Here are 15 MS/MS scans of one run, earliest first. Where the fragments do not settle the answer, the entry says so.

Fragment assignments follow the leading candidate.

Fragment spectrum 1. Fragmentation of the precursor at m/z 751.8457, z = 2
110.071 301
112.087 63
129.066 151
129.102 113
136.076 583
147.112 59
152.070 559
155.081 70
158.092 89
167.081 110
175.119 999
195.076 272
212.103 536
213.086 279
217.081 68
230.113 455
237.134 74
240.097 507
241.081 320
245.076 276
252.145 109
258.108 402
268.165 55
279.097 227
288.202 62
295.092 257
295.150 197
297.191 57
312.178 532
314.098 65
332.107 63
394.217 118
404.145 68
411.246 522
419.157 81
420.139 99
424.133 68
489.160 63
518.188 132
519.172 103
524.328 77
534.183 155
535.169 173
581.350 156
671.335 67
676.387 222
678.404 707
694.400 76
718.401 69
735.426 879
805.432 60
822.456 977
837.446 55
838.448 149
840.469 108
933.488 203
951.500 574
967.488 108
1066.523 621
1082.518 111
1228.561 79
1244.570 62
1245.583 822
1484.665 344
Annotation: no assignments
Best match: unassigned

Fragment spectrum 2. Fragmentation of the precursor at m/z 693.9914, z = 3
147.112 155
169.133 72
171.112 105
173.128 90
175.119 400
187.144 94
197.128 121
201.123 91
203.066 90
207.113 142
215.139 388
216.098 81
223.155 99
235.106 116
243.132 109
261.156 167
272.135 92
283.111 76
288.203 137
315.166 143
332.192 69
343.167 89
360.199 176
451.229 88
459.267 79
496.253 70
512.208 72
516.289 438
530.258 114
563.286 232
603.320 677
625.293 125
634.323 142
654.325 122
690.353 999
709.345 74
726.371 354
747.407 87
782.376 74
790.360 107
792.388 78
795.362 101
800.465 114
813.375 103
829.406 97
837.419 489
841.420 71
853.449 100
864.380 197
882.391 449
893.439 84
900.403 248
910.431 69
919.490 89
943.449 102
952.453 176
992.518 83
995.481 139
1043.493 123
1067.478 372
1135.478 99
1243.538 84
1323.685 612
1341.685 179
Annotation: 171.11 int(VA), 173.13 int(SI-28), 175.12 y1, 187.14 a2, 197.13 b2-18, 201.12 int(SI), 207.11 int(FS-28), 215.14 b2, 235.11 int(FS), 272.14 y2-17, 315.17 int(SGVA), 360.20 y3, 459.27 y4, 496.25 b5, 516.29 y5, 603.32 y6, 625.29 b6, 690.35 y7, 795.36 b8-18, 813.38 b8, 837.42 y8, 882.39 b9-18, 900.40 b9, 952.45 y9, 995.48 b10-18, 1067.48 y10, 1243.54 b12
Best match: LTGSHETSSIN(deam)DFSSGVANR
Estimated confidence: firm
Molecular formula: C85H134N26O35
Protein: Glutamine synthetase (G4V9E4)

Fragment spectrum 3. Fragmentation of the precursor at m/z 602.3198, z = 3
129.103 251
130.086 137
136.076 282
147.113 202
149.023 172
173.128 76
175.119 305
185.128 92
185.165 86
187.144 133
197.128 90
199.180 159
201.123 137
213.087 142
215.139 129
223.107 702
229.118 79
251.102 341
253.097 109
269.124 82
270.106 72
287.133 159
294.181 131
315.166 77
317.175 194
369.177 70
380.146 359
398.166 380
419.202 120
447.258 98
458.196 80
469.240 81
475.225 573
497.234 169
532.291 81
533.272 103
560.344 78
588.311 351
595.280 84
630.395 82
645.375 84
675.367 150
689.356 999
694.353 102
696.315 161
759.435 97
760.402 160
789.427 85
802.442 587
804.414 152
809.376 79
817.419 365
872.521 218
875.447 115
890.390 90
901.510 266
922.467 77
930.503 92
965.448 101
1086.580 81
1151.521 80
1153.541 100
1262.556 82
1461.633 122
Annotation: 129.10 y1-18, 130.09 y1-17, 147.11 y1, 419.20 b3, 447.26 y4, 532.29 b4, 560.34 y5, 645.38 b5, 675.37 y6, 760.40 b6, 789.43 a7, 804.41 y7, 817.42 b7, 875.45 y8, 930.50 b8
Best match: FRDIIN(deam)GLAEDLSNVK
Estimated confidence: firm
Molecular formula: C79H129N21O27
Protein: Putative pur-alpha (G4VH00)

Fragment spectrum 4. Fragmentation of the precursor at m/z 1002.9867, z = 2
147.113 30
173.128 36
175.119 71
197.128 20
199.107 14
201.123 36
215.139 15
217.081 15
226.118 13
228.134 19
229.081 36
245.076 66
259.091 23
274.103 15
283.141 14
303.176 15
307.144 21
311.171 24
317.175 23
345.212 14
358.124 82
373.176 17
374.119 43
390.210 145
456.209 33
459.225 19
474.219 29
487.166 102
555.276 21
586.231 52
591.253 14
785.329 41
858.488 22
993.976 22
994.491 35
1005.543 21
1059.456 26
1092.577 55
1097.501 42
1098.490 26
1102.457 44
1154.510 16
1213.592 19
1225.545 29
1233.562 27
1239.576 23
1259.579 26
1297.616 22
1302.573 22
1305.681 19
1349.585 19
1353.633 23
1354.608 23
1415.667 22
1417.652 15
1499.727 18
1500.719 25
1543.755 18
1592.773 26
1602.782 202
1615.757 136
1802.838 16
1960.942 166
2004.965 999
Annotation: no assignments
Best match: unknown

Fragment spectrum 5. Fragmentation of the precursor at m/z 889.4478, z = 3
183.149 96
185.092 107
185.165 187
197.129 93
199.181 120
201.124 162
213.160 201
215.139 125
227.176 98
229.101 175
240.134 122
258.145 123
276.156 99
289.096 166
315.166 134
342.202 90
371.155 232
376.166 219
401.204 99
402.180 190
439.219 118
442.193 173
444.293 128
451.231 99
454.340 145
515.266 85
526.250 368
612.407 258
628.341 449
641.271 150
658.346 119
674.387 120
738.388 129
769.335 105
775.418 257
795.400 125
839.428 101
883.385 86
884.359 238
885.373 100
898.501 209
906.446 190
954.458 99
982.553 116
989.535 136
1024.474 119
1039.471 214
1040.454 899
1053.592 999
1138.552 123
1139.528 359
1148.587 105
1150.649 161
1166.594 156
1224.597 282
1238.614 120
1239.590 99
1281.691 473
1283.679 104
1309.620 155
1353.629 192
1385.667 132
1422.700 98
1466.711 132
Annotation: 185.09 int(PS), 185.17 int(VI-28), 199.18 int(II-28), 201.12 int(IS), 213.16 int(VI), 227.18 int(II), 229.10 int(PM), 258.15 y2-18, 276.16 y2, 371.16 int(PSAD), 376.17 y6-18^2, 439.22 y3, 442.19 int(PSADA), 454.34 b4, 526.25 y4, 612.41 b6, 769.34 y6, 884.36 y7, 982.55 b10, 1040.45 y9, 1053.59 b11, 1139.53 y10, 1150.65 b12, 1238.61 y11, 1281.69 b13, 1385.67 y12
Best match: KVIISAPSADAPMFVVGVN(deam)ENSYEK
Estimated confidence: tentative
Alternative assignments: KVIISAPSADAPMFVVGVNEN(deam)SYEK, tentative

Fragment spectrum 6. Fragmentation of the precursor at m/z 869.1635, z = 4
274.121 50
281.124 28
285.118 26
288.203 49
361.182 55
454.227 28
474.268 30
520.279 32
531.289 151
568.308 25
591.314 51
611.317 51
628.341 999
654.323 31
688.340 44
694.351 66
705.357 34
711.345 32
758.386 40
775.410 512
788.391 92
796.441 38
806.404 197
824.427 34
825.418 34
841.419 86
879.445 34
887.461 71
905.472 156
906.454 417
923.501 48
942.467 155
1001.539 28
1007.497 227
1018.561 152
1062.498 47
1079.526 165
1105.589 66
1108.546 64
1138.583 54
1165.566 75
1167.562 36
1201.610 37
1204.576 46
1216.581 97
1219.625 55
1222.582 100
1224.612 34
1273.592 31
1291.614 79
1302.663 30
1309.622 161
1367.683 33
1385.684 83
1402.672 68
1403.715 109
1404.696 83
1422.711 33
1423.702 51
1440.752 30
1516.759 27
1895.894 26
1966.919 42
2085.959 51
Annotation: 288.20 y2, 531.29 y4, 654.32 b5, 694.35 y5, 711.35 b6, 824.43 b7, 841.42 y6, 923.50 b8, 942.47 y7, 1062.50 y8-17, 1079.53 y8, 1138.58 b10, 1216.58 y9, 1402.67 y10
Best match: YPIE(me)HGIVTNWDDM(ox)EKIWHHTFYNELR
Estimated confidence: fair

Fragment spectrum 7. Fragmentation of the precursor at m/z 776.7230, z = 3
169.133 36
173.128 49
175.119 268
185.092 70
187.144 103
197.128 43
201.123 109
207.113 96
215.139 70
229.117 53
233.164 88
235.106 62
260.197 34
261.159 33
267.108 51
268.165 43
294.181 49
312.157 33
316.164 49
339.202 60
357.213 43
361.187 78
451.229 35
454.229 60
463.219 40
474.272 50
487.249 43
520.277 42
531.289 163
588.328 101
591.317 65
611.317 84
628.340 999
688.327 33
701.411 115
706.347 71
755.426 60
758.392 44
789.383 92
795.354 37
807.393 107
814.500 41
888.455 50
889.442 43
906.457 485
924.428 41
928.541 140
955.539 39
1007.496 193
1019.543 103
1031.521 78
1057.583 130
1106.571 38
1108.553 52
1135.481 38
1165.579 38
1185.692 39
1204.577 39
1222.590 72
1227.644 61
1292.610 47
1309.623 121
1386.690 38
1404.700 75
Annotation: 173.13 int(TV-28), 175.12 y1, 201.12 int(TV), 207.11 int(YA-28), 229.12 int(DL), 235.11 int(YA), 268.17 int(PGI), 339.20 b3-18, 357.21 b3, 361.19 y3, 454.23 int(PGIAD), 463.22 int(DLYA), 474.27 y4, 520.28 b4, 531.29 y5, 591.32 b5, 611.32 y6-17, 628.34 y6, 688.33 b6-18, 706.35 b6, 758.39 y7-17, 789.38 b7-18, 807.39 b7, 888.46 b8-18, 889.44 b8-17, 906.46 b8, 1007.50 y9, 1019.54 b9, 1106.57 b10, 1108.55 y10, 1165.58 y11, 1204.58 y12-18, 1222.59 y12, 1292.61 y13-17, 1309.62 y13, 1404.70 b14-18
Best match: KDLYAN(deam)TVLSGGTTMFPGIADR
Estimated confidence: firm
Molecular formula: C102H162N26O34S
Protein: Actin-2 (P53471)

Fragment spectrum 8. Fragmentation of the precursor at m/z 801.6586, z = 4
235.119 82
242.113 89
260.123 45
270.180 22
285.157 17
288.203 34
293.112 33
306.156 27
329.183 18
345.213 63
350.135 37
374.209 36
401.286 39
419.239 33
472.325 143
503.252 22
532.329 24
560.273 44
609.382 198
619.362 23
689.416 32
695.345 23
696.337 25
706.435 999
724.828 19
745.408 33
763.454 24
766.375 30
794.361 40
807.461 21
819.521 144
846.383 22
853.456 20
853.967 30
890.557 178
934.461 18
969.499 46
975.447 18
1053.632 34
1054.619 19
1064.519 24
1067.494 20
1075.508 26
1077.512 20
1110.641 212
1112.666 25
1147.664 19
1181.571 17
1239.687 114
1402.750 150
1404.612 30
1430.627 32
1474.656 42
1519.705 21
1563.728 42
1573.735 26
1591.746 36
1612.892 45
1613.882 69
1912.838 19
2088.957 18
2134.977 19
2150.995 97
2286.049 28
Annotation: 235.12 int(PH), 242.11 b3-18, 260.12 b3, 270.18 int(GIV), 288.20 y2, 293.11 int(YE), 306.16 int(PHA), 345.21 y6-17^2, 350.14 int(YEG), 374.21 int(PIY), 401.29 y3, 419.24 int(ALPH), 472.33 y4, 503.25 int(PIYE), 560.27 int(PIYEG), 609.38 y5, 689.42 y6-17, 706.44 y6, 819.52 y7, 890.56 y8, 1053.63 y9, 1110.64 y10, 1239.69 y11, 1402.75 y12, 1474.66 b15-18, 1573.74 b16-18, 1591.75 b16, 1612.89 y14, 1613.88 y14 13C, 2151.00 b21
Best match: TTGIVLDSGDGVTHTVPIYEGYALPHAILR with a potassium ion in place of a proton (+37.956 Da); the site is not settled
Estimated confidence: tentative

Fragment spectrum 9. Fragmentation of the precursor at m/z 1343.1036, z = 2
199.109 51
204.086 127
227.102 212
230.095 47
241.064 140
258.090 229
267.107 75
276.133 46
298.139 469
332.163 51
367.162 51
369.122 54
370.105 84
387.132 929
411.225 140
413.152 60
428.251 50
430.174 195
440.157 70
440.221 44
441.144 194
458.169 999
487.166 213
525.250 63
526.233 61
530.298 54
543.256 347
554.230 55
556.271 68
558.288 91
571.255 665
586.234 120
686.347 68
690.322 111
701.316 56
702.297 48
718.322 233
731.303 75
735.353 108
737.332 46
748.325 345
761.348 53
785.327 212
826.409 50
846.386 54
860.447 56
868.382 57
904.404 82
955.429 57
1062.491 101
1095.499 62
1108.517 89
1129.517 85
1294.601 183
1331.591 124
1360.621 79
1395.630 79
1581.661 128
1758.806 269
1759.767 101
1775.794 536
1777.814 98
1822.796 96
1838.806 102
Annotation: 199.11 int(PE-28), 227.10 int(PE), 230.10 a2, 258.09 b2, 267.11 int(HE), 276.13 int(FQ), 298.14 int(PEA), 332.16 int(PSF), 369.12 b3-18, 387.13 b3, 411.23 int(PEAL), 430.17 a4, 440.16 b4-18, 458.17 b4, 543.26 a5, 558.29 int(PEALF), 571.26 b5, 686.35 int(PEALFQ), 690.32 a6, 718.32 b6, 731.30 y6-17, 748.33 y6, 846.39 b7, 904.40 y8, 1062.49 y10, 1331.59 y13-64, 1822.80 y17-17, 1838.81 b17
Best match: C(cam)PEALFQPSFLGM(ox)ESAGVHETTFN
Estimated confidence: fair
Alternative assignments: C(cam)PEALFQP(ox)SFLGMESAGVHETTFN, speculative
Protein: Actin-2 (P53471)

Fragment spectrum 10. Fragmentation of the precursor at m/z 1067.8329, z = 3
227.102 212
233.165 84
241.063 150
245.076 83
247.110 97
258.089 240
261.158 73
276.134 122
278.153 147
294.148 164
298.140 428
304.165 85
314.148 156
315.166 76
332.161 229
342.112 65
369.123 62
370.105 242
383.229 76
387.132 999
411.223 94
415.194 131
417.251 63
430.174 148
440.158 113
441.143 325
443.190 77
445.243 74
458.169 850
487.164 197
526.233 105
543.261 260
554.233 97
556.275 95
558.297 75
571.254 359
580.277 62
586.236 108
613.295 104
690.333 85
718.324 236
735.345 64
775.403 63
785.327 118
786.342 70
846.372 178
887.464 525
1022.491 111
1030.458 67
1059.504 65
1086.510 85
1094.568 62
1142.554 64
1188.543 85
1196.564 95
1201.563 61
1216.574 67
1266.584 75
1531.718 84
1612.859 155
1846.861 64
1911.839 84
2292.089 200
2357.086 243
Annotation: 258.09 b2, 276.13 y2-18, 294.15 y2, 298.14 int(PEA), 314.15 int(PSF-18), 315.17 int(NSI), 332.16 int(PSF), 369.12 b3-18, 387.13 b3, 411.22 int(PEAL), 430.17 a4, 440.16 b4-18, 445.24 int(PSFL), 458.17 b4, 543.26 a5, 571.25 b5, 690.33 y11^2, 718.32 b6, 846.37 b7, 1030.46 b9, 1086.51 y9, 1911.84 y17, 2292.09 y21-64
Best match: C(cam)PEALFQPSFLGMESAGVH(cam)ETTFNSIM(ox)K
Estimated confidence: speculative

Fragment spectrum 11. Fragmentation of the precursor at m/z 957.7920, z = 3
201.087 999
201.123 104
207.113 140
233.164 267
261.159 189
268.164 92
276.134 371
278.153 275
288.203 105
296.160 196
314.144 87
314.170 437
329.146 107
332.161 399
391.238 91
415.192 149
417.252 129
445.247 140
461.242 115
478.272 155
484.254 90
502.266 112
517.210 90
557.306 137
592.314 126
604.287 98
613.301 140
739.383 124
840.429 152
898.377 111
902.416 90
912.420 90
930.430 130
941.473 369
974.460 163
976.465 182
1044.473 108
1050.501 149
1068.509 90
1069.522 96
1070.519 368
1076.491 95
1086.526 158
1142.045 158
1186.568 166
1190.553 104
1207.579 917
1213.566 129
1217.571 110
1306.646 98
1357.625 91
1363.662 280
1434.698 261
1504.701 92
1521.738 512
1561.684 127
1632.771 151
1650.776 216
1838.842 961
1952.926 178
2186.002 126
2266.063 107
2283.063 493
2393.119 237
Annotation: 201.09 b2, 201.12 int(SI), 233.16 int(LF-28), 261.16 int(LF), 276.13 int(FQ), 278.15 y2, 296.16 b3-18, 314.17 b3, 332.16 int(PSF), 391.24 y3, 445.25 int(PSFL), 461.24 b4, 478.27 y4, 502.27 int(PSFLG), 592.31 y5, 604.29 y10^2, 739.38 y6, 840.43 y7, 941.47 y8, 976.47 y18^2, 1070.52 y9, 1142.05 y21^2, 1190.55 y10-17, 1207.58 y10, 1306.65 y11, 1363.66 y12, 1434.70 y13, 1504.70 y14-17, 1521.74 y14, 1632.77 y15-18, 1650.78 y15, 1838.84 y17, 2186.00 y20, 2266.06 y21-17, 2283.06 y21, 2393.12 y22-18
Best match: EALFQPSFLGMESAGVHETTFNSIMK
Estimated confidence: firm
Molecular formula: C128H195N31O40S2
Protein: Actin-2 (P53471)
Termini: one end was not made by the enzyme

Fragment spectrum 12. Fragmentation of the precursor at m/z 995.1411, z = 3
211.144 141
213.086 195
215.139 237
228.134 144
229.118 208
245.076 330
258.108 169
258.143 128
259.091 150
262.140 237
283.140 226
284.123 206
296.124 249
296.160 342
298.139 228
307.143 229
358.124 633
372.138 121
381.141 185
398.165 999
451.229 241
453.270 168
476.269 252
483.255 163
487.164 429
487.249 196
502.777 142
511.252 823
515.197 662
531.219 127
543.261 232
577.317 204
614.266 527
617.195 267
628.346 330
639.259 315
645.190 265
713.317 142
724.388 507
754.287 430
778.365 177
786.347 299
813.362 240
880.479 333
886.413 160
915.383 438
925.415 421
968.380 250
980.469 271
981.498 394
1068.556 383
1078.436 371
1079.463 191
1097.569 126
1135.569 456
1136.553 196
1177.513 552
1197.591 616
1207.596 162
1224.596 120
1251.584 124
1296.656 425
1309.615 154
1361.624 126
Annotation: 213.09 b2, 258.11 int(GAE), 258.14 int(TGV), 262.14 y2, 283.14 int(PAN), 284.12 b3, 381.14 b4-17, 398.17 b4, 476.27 y4, 483.26 a5, 511.25 b5, 577.32 y5, 713.32 b13^2, 724.39 y6, 786.35 b14-17^2, 880.48 y8, 925.42 b8, 1068.56 y10, 1197.59 y11, 1296.66 y12, 1361.62 b25^2
Best match: DPANIP(ox)WDKDGAEYVVESTGVFTTIDK
Estimated confidence: tentative
Alternative assignments: DPANIPW(ox)DKDGAEYVVESTGVFTTIDK, speculative

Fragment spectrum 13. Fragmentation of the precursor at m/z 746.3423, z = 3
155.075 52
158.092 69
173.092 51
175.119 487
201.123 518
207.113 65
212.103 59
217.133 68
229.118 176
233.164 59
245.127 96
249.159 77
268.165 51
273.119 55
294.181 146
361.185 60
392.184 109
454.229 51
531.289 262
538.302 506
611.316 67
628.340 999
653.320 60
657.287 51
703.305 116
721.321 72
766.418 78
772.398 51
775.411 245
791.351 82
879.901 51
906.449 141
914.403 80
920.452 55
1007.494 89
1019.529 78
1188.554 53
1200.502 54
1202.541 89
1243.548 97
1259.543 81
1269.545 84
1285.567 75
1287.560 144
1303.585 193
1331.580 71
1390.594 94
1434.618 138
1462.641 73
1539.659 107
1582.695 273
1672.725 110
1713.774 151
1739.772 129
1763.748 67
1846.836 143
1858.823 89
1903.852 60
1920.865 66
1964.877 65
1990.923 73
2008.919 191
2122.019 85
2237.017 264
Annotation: no assignments
Best match: not identified

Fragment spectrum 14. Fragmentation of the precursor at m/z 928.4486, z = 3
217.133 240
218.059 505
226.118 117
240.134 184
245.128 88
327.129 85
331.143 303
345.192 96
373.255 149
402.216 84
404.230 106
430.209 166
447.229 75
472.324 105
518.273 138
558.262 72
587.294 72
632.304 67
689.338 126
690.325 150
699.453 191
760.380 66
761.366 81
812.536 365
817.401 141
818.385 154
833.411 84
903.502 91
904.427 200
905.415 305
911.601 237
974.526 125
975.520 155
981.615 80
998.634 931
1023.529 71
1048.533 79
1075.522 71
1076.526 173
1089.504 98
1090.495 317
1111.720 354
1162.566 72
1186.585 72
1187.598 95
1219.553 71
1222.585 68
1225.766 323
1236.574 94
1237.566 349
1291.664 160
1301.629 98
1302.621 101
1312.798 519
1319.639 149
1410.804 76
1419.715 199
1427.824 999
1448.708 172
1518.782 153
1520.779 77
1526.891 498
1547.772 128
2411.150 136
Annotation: 226.12 b3, 402.22 a5, 404.23 y3, 430.21 b5, 518.27 y4, 558.26 b6, 632.30 y5, 689.34 y6, 760.38 y7, 817.40 y8, 904.43 y9, 905.42 y17^2, 974.53 b9, 1076.53 b21^2, 1089.50 y11, 1186.59 b11, 1187.60 b11 13C, 1219.55 y12-17, 1236.57 y12, 1301.63 b12, 1319.64 y24-17^2, 1448.71 b13, 1547.77 b14, 2411.15 y22
Best match: AGPFGQLFRPDN(deam)FVFGQSGAGNNWAK
Estimated confidence: firm
Molecular formula: C128H179N35O36

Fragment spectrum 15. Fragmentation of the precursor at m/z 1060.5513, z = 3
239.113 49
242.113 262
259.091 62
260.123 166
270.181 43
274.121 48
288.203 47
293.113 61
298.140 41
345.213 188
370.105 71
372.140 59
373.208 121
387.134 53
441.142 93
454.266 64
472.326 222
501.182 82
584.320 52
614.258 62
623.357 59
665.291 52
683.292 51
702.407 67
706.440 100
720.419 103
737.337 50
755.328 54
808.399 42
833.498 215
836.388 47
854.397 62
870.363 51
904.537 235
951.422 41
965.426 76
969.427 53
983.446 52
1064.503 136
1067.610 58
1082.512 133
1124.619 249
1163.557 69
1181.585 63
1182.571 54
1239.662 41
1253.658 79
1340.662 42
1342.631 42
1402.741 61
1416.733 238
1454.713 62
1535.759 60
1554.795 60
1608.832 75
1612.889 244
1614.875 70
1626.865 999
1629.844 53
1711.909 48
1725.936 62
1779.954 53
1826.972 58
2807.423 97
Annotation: 242.11 b3-18, 260.12 b3, 270.18 int(GIV), 288.20 y2, 345.21 y6-17^2, 373.21 b4, 454.27 b5-18, 472.33 y4, 706.44 y6, 1239.66 y11, 1402.74 y12, 1612.89 y14, 2807.42 y26
Best match: TTGIVLDS(fo)GDGVSHTVPIYEGYALPHAILR
Estimated confidence: speculative
Alternative assignments: TTGIVLDSGDGVS(fo)HTVPIYEGYALPHAILR, speculative

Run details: The sample was prepared from Schistosoma mansoni. Recorded for this sample: material: male posterior third (back end); time: adult, 45 days after mouse infection; sex: male. The digesting enzyme was trypsin.